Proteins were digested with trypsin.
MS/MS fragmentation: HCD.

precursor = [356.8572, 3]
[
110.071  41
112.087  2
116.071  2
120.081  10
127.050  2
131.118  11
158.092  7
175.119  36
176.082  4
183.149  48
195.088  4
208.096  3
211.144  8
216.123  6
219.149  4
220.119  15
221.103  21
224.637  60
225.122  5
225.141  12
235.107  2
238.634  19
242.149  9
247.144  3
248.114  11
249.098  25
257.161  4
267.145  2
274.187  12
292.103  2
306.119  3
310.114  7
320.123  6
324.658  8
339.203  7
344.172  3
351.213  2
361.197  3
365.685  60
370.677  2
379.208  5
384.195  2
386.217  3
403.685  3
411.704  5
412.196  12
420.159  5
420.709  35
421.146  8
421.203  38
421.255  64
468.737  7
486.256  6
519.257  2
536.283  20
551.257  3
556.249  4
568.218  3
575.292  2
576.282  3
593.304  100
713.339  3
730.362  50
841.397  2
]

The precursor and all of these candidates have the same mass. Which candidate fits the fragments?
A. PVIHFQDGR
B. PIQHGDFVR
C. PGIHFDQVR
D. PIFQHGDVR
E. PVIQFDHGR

Option: B; peptide: PIQHGDFVR. How many b and y ions match? 2 for A, 13 for B, 3 for C, 4 for D and 2 for E.

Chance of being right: 0.99
Fragment matches: imm H at 110.07; imm R-NH3 at 112.09; imm F at 120.08; y1-NH3 at 158.09; y1 at 175.12; a2 at 183.15; internal-HG at 195.09; b2 at 211.14; internal-FV-CO at 219.15; b4++ at 238.63; internal-IQ at 242.15; internal-FV at 247.14; y2-NH3 at 257.16; b5++ at 267.15; y2 at 274.19; internal-HGD at 310.11; internal-GDF at 320.12; b6++ at 324.66; b3 at 339.20; y6++ at 365.69; internal-IQH at 379.21; y7-H2O++ at 420.71; y7-NH3++ at 421.20; y3 at 421.26; y8++ at 486.26; y4-NH3 at 519.26; y4 at 536.28; y5-H2O at 575.29; y5-NH3 at 576.28; y5 at 593.30; y6-NH3 at 713.34; y6 at 730.36; y7-NH3 at 841.40